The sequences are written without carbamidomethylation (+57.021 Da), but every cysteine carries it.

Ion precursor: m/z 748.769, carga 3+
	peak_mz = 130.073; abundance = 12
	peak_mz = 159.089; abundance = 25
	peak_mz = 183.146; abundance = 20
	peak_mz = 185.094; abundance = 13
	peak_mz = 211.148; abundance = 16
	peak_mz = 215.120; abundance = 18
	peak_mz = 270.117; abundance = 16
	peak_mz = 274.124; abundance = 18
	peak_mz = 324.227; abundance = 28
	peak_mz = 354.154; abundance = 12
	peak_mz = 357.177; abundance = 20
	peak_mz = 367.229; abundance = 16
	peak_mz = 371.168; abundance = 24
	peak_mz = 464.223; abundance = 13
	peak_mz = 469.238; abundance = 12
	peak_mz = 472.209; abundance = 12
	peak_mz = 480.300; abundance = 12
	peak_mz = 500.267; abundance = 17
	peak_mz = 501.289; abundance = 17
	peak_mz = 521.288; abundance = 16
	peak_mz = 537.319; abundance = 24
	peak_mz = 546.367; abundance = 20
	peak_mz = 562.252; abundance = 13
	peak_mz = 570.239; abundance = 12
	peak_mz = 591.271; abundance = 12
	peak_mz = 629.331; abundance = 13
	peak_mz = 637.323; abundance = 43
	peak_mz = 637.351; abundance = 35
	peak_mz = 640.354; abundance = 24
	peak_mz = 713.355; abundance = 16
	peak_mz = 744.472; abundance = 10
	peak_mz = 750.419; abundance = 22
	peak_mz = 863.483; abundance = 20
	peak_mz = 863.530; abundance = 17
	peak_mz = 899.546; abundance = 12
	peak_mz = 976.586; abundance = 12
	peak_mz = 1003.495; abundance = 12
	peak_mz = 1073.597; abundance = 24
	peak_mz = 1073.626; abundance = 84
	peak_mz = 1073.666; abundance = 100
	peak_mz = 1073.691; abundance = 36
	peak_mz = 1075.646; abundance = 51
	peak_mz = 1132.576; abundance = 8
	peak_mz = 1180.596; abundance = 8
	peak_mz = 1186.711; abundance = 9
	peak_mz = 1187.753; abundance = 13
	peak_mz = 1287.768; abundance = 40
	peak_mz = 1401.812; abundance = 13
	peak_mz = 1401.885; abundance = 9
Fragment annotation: 637.351 (y5), 750.419 (y6 +I), 976.586 (y8 +II), 1073.666 (y9 +P), 537.319 (y9^2), 1186.711 (y10 +I), 1287.768 (y11 +T), 270.117 (b2-18), 371.168 (b3-18), 472.209 (b4-18), 713.355 (b7-18), 324.227 (int IPI), 159.089 (immonium W)
Best hit: WTTTALGLLTIPIIIHPIDR
Confidence: 90%
Formula: C106H174N26O27
Explained intensity: 35%
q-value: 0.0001
Species: Homo sapiens
Precursor neutral mass: 2243.285 Da
Residues whose order the peaks leave open: W1-L9, H16-R20

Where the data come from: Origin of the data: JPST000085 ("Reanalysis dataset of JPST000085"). Derived from Homo sapiens. The sample: strain: 585A1 induced pluripotent stem cell line; material: cells. Proteins were subjected to digestion with trypsin. The spectra were recorded on TripleTOF 5600.